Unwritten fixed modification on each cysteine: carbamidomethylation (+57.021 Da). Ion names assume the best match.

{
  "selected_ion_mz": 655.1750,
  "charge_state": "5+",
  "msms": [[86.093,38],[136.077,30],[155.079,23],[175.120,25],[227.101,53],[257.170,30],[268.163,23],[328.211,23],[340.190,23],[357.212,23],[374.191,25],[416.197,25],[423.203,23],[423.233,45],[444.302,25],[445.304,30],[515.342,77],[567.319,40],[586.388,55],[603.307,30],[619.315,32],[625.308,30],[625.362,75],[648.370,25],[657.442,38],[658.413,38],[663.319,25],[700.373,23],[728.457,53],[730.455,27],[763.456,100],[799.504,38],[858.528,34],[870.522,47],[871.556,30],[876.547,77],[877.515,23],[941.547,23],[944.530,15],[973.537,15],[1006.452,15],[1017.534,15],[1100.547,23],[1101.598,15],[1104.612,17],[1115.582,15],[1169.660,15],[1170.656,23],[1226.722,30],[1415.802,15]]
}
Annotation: 515.342 y5+, 728.457 y8+, 870.522 y10+, 567.319 b6+, 858.528 b9-H2O+, 136.077 Imm-Y, 444.302 y4+, 175.120 y1+, 941.547 y11+, 1169.660 y13+
Best hit: TPLPSAPVLPELTAIPLTAYGPMAAAAAAAAVVR
Probability: 60%
Measured neutral mass: 3270.839 Da

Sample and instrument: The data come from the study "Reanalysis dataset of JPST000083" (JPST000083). Biological source: Homo sapiens. Deep proteome profiling of a human induced pluripotent stem cell line by single-shot LC-MS/MS on a two-meter monolithic silica C18 capillary column without prefractionation. there are no experimental groups. Sample details: strain: 414C2 induced pluripotent stem cell line; material: cells. Digest: trypsin. The experiment used TripleTOF 5600 as its mass spectrometer.